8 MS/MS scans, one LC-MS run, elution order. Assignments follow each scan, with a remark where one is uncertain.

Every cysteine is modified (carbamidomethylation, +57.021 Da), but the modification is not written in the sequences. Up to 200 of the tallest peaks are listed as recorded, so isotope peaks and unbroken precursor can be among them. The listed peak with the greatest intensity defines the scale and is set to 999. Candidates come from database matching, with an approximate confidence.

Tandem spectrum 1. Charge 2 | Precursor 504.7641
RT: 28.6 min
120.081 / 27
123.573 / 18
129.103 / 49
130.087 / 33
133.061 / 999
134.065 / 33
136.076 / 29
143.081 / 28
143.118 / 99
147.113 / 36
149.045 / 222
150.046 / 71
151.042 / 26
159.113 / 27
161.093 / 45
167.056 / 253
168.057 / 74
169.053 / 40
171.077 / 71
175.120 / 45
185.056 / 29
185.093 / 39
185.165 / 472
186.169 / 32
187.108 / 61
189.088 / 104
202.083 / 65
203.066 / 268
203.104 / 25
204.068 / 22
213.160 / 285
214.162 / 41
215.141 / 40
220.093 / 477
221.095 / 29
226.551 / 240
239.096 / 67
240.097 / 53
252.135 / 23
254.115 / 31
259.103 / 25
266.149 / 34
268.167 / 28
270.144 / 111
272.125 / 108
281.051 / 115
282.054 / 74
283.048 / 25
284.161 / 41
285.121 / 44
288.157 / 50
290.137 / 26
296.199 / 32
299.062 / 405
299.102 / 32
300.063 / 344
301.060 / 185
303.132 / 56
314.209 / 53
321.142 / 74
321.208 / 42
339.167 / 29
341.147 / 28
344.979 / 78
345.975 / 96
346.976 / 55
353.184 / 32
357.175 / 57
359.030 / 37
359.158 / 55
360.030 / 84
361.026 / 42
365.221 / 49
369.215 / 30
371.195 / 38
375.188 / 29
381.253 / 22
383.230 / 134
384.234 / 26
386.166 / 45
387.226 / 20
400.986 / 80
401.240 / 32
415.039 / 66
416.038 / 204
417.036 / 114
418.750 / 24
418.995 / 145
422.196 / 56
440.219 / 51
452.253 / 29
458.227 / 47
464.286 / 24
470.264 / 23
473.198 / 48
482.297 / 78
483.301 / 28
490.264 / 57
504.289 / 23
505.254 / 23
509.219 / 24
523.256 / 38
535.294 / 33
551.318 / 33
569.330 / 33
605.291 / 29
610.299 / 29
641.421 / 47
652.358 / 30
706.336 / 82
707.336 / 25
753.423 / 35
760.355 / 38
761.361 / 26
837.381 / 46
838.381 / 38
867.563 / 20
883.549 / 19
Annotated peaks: 133.061 is y1; 220.093 is y2; 321.142 is y3; 509.219 is y5; 213.160 is b2; 314.209 is b3; 401.240 is b4; 202.083 is y2-H2O; 203.066 is y2-NH3; 303.132 is y3-H2O; 296.199 is b3-H2O; 383.230 is b4-H2O; 482.297 is b5-H2O; 569.330 is b6-H2O; 185.165 is a2; 270.144 is int TSV-H2O; 272.125 is int STT-H2O; 288.157 is int TSV; 290.137 is int STT; 375.188 is int TSVS; 134.065 is y1 M+1; 186.169 is a2 M+1; 204.068 is y2-NH3 M+1; 214.162 is b2 M+1; 221.095 is y2 M+1; 384.234 is b4-H2O M+1; 483.301 is b5-H2O M+1
Top hit: VLTSVSTTSN
Certainty: 99%
Elemental formula: C41H73N11O18; Error: +0.1 ppm; Bonds covered: 7 of 9; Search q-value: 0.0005

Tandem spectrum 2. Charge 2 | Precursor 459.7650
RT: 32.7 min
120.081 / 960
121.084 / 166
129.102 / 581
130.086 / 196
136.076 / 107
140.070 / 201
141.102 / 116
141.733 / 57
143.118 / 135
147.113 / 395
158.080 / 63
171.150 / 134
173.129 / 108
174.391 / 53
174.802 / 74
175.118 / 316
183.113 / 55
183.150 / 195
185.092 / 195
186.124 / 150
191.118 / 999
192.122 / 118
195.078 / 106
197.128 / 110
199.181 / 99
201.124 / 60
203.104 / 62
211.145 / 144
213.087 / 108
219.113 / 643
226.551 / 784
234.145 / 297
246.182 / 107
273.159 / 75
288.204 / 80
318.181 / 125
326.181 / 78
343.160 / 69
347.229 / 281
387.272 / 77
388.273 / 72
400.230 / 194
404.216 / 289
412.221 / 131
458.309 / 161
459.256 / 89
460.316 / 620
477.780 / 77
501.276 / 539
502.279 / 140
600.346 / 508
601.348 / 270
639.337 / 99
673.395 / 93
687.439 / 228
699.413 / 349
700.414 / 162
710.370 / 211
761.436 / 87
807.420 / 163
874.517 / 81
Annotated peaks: 175.118 is y1; 400.230 is y4; 501.276 is y5; 600.346 is y6; 699.413 is y7; 219.113 is b2; 318.181 is b3; 326.181 is y3-NH3; 191.118 is a2; 173.129 is int VT-CO; 183.113 is int VT-H2O; 201.124 is int VT; 120.081 is imm. F; 121.084 is imm. F M+1; 192.122 is a2 M+1; 502.279 is y5 M+1; 601.348 is y6 M+1; 700.414 is y7 M+1
Top hit: AFVVTGPAR selected as M+1
Certainty: 99%
Elemental formula: C42H68N12O11; Bonds covered: 5 of 8; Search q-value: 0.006

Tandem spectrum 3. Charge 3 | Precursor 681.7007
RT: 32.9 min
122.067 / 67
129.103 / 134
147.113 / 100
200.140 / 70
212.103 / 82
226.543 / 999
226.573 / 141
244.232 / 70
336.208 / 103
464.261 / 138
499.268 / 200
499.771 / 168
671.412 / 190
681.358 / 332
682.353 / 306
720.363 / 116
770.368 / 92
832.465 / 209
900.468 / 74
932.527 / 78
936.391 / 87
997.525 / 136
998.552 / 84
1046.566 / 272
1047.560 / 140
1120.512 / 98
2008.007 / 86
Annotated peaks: 147.113 is y1; 671.412 is y6; 336.208 is y6^2; 900.468 is y8; 997.525 is y9; 499.268 is y9^2; 464.261 is b4; 832.465 is b8; 1046.566 is b10; 129.103 is y1-H2O; 200.140 is a2; 212.103 is int PN; 499.771 is y9^2 M+1
Top hit: VQVHPTGLVDPNDPQ[Deamidated]AKVK
Certainty: 80%

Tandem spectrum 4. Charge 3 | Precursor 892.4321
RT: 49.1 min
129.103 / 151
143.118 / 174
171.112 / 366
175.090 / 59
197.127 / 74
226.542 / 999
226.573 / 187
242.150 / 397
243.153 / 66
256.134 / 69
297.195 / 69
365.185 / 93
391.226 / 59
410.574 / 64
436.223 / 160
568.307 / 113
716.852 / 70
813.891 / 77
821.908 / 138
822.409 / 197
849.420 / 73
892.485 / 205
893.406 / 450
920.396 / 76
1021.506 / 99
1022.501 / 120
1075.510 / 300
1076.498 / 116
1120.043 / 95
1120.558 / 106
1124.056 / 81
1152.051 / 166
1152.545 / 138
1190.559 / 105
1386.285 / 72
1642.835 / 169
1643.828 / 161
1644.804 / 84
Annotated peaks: none
Top hit: no reliable match

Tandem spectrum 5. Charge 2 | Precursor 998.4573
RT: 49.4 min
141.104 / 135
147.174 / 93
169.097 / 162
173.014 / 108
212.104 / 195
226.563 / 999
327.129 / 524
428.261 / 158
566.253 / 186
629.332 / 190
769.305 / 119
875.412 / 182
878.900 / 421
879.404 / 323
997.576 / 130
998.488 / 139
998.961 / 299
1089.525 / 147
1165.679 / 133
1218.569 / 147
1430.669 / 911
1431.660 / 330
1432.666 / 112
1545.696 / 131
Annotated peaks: 428.261 is y4; 629.332 is y6; 1089.525 is y10; 1218.569 is y11; 1430.669 is y13; 1545.696 is y14; 878.900 is y16^2; 169.097 is b2; 566.253 is b6; 141.104 is a2; 212.104 is int PN; 327.129 is int PND; 879.404 is y16^2 M+1
Top hit: APAPNDPDETVMD[Methyl]SNPGVR
Certainty: 15%
Runners-up: APAPNDPDE[Methyl]TVMDSNPGVR [10%]
Localization is not certain.

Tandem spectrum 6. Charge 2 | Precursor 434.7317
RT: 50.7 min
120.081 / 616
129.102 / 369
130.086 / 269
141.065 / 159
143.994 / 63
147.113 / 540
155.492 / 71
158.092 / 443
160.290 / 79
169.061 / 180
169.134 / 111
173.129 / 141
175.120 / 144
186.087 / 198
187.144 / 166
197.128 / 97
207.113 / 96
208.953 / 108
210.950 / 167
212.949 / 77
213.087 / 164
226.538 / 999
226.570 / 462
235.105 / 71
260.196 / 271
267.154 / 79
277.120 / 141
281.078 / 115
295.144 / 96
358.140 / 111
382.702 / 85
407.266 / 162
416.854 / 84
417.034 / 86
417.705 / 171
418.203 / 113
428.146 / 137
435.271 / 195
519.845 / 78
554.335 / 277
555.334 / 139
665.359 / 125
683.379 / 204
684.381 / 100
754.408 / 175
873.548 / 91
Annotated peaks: 147.113 is y1; 260.196 is y2; 407.266 is y3; 554.335 is y4; 683.379 is y5; 754.408 is y6; 186.087 is b2; 129.102 is y1-H2O; 130.086 is y1-NH3; 665.359 is y5-H2O; 169.061 is b2-NH3; 158.092 is a2; 277.120 is int EF; 295.144 is int FF; 120.081 is imm. F; 555.334 is y4 M+1; 684.381 is y5 M+1
Top hit: NAEFFLK
Certainty: 99%
Elemental formula: C42H61N9O11; Error: -0.2 ppm; Bonds covered: 6 of 6; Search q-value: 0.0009

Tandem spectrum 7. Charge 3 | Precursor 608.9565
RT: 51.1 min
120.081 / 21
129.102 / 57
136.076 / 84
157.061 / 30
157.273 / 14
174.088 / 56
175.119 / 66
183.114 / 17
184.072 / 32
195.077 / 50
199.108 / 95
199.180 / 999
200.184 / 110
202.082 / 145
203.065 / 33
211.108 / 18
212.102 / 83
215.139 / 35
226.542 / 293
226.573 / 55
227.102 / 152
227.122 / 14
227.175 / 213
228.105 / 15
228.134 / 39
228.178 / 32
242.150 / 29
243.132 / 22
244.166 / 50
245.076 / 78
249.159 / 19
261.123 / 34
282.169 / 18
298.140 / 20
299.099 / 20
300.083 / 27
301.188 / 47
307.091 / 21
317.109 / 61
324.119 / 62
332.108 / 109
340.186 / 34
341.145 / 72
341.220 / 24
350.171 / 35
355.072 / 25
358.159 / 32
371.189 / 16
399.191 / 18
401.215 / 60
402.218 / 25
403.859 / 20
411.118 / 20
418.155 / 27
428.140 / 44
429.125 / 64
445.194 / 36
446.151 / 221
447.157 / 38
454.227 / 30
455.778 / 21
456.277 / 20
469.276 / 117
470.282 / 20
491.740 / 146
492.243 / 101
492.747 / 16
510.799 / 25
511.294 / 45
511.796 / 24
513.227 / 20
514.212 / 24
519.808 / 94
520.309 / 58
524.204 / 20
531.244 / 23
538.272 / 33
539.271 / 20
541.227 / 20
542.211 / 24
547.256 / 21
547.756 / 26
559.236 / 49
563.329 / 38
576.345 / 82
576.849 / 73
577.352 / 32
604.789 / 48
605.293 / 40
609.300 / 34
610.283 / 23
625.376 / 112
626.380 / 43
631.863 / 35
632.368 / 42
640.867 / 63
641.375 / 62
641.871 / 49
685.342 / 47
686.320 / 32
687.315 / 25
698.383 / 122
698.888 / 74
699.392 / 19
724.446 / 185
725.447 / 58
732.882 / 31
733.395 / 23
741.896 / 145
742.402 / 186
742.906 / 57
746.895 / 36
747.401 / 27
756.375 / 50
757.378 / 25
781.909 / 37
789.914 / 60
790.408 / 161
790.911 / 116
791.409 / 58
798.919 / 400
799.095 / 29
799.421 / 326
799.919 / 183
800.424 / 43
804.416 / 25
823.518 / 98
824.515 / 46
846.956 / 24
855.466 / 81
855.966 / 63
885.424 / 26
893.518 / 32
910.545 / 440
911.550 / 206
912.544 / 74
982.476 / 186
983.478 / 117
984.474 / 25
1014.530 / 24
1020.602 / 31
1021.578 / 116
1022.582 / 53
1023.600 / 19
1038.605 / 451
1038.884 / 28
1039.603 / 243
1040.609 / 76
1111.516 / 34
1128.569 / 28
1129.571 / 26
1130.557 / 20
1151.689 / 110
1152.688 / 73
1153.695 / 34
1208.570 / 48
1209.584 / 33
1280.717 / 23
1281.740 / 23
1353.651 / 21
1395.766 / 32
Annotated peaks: none
Top hit: unknown

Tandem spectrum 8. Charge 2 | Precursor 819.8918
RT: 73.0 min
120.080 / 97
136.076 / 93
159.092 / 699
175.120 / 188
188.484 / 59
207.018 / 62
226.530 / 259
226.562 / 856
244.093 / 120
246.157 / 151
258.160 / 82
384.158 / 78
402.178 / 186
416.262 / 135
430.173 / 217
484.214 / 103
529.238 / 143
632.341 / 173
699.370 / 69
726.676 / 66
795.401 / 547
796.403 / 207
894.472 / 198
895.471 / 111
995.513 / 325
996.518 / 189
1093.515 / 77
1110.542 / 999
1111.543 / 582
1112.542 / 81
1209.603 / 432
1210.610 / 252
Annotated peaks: none
Top hit: no peptide assigned

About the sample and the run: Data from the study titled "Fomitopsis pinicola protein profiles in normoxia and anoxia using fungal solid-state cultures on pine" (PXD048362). This sample is of Fomitopsis pinicola origin. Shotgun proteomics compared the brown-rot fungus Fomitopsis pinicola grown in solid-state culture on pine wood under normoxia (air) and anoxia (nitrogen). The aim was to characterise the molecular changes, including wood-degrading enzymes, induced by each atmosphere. Peptides were produced with trypsin as the protease. The measurements were made on Orbitrap Exploris 480.